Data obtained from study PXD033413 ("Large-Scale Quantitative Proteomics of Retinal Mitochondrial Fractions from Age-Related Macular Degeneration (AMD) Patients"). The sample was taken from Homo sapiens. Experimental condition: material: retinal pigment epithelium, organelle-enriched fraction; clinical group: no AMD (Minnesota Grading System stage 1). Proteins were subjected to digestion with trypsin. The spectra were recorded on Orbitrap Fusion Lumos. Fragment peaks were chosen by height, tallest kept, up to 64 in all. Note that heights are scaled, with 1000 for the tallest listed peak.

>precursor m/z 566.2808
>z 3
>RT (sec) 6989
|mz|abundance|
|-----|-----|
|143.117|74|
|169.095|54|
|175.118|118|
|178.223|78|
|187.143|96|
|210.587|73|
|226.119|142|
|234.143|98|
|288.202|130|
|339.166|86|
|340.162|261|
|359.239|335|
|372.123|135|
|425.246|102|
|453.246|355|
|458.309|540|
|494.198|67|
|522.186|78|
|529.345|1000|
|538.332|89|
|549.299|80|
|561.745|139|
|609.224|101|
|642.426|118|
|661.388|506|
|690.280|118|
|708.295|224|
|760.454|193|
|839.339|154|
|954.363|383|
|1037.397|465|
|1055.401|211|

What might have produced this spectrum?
{"[Gln->pyro-Glu]-QSEGHSVMDTLAVALR": 0.99}

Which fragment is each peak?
{"y1": 175.12, "y2": 288.20, "y3": 359.24, "y4": 458.31, "a5": 494.20, "b5": 522.19, "y5": 529.35, "b6": 609.22, "y6": 642.43, "b7-H2O": 690.28, "b7": 708.30, "b8": 839.34, "b9": 954.36, "b10-H2O": 1037.40, "b10": 1055.40}

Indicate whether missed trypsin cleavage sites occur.
None.